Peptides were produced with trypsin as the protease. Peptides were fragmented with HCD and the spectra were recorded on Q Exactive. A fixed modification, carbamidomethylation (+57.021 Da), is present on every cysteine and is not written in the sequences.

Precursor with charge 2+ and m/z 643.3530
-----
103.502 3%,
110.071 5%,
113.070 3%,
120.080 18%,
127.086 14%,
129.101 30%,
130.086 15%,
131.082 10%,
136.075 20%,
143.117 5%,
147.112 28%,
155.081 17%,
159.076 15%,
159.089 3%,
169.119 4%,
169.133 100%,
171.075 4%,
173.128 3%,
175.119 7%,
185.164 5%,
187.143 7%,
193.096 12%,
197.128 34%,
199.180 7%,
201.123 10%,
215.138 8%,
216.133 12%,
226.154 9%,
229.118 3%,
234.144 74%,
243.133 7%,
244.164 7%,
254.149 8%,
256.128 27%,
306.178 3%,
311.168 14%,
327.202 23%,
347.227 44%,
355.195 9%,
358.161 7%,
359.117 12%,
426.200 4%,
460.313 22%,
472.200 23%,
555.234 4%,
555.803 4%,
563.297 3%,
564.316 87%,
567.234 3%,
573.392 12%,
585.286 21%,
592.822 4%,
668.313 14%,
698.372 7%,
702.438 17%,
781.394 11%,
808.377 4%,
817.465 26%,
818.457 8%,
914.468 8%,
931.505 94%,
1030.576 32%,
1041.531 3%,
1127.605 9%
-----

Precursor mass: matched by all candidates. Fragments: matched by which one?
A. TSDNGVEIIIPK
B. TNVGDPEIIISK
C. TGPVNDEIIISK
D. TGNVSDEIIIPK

Option C.

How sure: 99%
Peak assignments: 127.086 GP-28 internal | 129.101 y1-18 | 130.086 y1-17 | 131.082 a2 | 147.112 y1 | 155.081 GP internal | 159.076 b2 | 169.133 PV-28 internal | 173.128 IS-28 internal | 197.128 PV internal | 201.123 IS internal | 215.138 EI-28 internal | 216.133 y2-18 | 234.144 y2 | 243.133 EI internal | 254.149 GPV internal | 256.128 b3 | 311.168 PVN internal | 327.202 a4 | 347.227 y3 | 355.195 b4 | 358.161 DEI internal | 359.117 NDE internal | 426.200 PVND internal | 460.313 y4 | 472.200 NDEI internal | 555.234 PVNDE internal | 555.803 y10-17^2 | 564.316 y10^2 | 567.234 b6-17 | 573.392 y5 | 592.822 y11^2 | 702.438 y6 | 808.377 b8-18 | 817.465 y7 | 931.505 y8 | 1030.576 y9